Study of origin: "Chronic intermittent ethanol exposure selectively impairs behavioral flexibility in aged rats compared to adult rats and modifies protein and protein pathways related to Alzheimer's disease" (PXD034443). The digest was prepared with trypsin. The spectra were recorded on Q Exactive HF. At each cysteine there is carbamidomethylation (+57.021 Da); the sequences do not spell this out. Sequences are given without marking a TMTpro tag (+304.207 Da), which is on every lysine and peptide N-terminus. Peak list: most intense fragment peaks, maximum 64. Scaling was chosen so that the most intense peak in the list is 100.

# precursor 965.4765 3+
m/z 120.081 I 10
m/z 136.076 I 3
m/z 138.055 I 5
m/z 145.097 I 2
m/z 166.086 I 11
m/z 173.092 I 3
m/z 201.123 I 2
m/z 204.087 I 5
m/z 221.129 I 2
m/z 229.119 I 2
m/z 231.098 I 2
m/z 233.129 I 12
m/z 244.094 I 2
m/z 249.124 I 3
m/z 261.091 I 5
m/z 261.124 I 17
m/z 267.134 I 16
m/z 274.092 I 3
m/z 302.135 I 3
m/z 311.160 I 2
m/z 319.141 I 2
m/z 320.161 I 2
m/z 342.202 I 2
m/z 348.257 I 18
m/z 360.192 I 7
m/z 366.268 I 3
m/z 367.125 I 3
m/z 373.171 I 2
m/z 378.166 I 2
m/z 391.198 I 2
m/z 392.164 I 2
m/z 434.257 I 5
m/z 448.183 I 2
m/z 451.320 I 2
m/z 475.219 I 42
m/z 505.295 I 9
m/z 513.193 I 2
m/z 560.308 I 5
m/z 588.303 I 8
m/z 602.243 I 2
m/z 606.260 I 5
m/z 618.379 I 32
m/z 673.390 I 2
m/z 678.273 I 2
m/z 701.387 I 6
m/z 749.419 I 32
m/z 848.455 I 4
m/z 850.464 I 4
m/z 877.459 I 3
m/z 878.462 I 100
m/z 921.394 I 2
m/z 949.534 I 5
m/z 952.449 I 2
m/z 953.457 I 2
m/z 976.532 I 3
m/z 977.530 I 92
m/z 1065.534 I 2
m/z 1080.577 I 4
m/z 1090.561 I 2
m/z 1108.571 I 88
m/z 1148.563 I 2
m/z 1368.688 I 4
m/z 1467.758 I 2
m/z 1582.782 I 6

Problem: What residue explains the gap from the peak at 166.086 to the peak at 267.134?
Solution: The gap equals 101.048 and corresponds to threonine (T), which has a residue mass of 101.048.

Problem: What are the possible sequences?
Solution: EALMEVMPYVDILFGNETEAATF, 99%

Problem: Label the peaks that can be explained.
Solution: F immonium at 120.081, Y immonium at 136.076, internal-AT-28 at 145.097, y1 at 166.086, internal-AT at 173.092, internal-EV-28 at 201.123, internal-EV at 229.119, internal-ET at 231.098, internal-PY-28 at 233.129, internal-NE at 244.094, y2-18 at 249.124, internal-ME at 261.091, internal-PY at 261.124, y2 at 267.134, internal-TEA at 302.135, internal-FGN at 319.141, y3-18 at 320.161, internal-DIL at 342.202, internal-PYV at 360.192, internal-TEAA at 373.171, internal-YVD at 378.166, y4-18 at 391.198, internal-MPY at 392.164, b1 at 434.257, internal-FGNE at 448.183, internal-PYVD at 475.219, b2 at 505.295, internal-PYVDI at 588.303, b3 at 618.379, internal-PYVDIL at 701.387, b4 at 749.419, a5 at 850.464, b5 at 878.462, y9-18 at 921.394, a6 at 949.534, b6 at 977.530, a7 at 1080.577, b7-18 at 1090.561, b7 at 1108.571, b9 at 1368.688, b10 at 1467.758, b11 at 1582.782

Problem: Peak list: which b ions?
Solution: b1, b2, b3, b4, b5, b6, b7, b9, b10 and b11.

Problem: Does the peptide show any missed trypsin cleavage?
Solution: No, none.

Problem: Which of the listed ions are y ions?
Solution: y1 and y2.